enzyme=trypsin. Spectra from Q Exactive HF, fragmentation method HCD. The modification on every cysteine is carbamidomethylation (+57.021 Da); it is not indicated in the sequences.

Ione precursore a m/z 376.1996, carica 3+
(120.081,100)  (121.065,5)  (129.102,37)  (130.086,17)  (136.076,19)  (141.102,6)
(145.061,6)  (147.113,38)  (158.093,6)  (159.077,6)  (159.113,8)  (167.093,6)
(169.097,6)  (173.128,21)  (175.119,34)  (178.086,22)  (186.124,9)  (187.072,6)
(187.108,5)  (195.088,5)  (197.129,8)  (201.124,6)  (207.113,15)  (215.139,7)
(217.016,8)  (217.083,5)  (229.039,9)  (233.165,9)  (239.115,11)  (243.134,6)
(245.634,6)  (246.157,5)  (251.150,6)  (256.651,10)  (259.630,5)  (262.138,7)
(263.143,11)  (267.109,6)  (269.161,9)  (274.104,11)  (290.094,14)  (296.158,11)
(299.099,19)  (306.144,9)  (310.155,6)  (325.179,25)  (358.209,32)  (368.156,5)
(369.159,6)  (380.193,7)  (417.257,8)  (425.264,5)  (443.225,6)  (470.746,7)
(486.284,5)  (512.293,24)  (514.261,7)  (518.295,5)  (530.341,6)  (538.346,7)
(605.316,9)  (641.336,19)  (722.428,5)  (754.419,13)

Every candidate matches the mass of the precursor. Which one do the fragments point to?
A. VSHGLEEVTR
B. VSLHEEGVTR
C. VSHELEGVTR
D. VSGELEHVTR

D, VSGELEHVTR. Matched b and y fragment ions: 4 for A, 4 for B, 4 for C and 8 for D.

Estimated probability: 0.99
Ions assigned: 158.093 (y1-NH3); 159.113 (a2); 169.097 (b2-H2O); 175.119 (y1); 187.108 (b2); 256.651 (y4^2); 274.104 (internal SGE); 358.209 (y3-NH3); 380.193 (internal LEH); 470.746 (y8^2); 512.293 (y4); 514.261 (y9^2); 641.336 (y5); 754.419 (y6)